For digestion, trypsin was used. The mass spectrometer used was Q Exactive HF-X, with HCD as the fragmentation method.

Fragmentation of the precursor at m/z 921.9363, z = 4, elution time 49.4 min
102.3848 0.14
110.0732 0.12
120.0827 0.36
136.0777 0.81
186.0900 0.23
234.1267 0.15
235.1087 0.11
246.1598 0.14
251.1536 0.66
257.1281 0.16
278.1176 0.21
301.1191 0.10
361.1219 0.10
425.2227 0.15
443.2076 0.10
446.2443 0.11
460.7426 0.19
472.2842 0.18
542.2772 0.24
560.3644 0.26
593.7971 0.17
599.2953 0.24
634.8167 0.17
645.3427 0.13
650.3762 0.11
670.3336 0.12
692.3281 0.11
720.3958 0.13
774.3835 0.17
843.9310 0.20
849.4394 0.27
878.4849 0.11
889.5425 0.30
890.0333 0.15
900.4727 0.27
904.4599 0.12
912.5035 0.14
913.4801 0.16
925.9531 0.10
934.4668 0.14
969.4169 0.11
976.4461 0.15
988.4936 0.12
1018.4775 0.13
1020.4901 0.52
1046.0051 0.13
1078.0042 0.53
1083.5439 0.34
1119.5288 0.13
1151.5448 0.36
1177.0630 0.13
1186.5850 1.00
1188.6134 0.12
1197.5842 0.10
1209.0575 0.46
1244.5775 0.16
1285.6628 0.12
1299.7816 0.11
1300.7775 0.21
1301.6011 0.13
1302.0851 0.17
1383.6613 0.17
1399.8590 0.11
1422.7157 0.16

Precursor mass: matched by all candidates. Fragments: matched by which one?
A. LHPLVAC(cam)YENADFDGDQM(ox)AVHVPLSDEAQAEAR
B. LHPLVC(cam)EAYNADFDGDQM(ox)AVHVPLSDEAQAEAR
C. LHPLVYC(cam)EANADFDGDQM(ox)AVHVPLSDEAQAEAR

B = LHPLVC(cam)EAYNADFDGDQM(ox)AVHVPLSDEAQAEAR.

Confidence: very high
Matched peaks: 110.0732 imm(H); 120.0827 imm(F); 136.0777 imm(Y); 186.0900 internal NA; 235.1087 internal AY; 246.1598 y2; 251.1536 b2; 278.1176 internal YN; 301.1191 internal NAD; 361.1219 internal C(cam)EA; 425.2227 b7++; 446.2443 y4; 460.7426 b8++; 542.2772 b9++; 560.3644 b5; 593.7971 y11++; 599.2953 b10++; 634.8167 b11++; 645.3427 y6; 670.3336 internal PLVC(cam)EA; 692.3281 b12++; 720.3958 b6; 774.3835 y7; 849.4394 b7; 925.9531 y17-NH3++; 934.4668 y17++; 976.4461 y9; 988.4936 y19-CH4SO++; 1020.4901 y19++; 1046.0051 y20-CH4SO++; 1078.0042 y20++; 1083.5439 b9; 1151.5448 y21++; 1186.5850 y11; 1197.5842 b10; 1209.0575 y22++; 1244.5775 y23++; 1285.6628 y12; 1301.6011 y24++; 1383.6613 b12; 1422.7157 y13